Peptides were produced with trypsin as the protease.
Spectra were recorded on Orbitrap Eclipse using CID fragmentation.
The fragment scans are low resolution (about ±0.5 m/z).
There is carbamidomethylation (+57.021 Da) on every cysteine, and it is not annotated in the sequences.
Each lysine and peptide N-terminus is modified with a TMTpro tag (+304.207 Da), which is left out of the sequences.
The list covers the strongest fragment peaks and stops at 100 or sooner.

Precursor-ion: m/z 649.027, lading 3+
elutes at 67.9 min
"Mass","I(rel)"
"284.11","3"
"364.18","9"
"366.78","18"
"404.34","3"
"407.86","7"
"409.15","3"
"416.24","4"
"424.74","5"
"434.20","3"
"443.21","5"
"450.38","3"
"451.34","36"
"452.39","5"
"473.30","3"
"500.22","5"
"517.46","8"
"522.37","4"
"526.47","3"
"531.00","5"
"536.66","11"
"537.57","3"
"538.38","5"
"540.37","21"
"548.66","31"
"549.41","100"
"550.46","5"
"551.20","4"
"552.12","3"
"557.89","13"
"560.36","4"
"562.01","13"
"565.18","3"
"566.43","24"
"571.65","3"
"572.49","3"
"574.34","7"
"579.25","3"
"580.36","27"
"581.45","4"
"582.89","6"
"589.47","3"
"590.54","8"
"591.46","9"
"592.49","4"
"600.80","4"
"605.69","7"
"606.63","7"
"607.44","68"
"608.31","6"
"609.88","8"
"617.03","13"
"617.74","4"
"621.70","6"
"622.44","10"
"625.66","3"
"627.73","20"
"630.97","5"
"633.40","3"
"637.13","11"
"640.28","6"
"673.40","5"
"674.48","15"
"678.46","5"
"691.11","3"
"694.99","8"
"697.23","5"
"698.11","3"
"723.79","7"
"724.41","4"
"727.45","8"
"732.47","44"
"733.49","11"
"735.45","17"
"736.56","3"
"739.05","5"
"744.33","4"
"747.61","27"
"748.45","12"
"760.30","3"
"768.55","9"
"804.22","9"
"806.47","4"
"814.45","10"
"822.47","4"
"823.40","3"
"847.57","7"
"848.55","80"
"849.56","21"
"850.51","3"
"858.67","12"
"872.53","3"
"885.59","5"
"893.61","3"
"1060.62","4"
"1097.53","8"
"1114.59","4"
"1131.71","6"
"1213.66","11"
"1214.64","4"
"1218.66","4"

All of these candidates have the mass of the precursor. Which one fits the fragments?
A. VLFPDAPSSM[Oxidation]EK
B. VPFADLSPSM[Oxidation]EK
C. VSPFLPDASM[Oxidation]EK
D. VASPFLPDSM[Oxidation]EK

Pick C, VSPFLPDASM[Oxidation]EK.

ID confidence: confident
Identified fragments: {"451.34": "y1", "580.36": "y2", "727.45": "y3", "364.18": "y3++", "814.45": "y4", "1097.53": "y7", "549.41": "y7++", "404.34": "b1", "735.45": "b4", "848.55": "b5", "1060.62": "b7", "1131.71": "b8", "566.43": "b8++", "1218.66": "b9", "540.37": "y7-H2O++", "674.48": "b10-H2O++", "560.36": "a3", "452.39": "y1 isotope", "581.45": "y2 isotope", "736.56": "b4 isotope", "849.56": "b5 isotope"}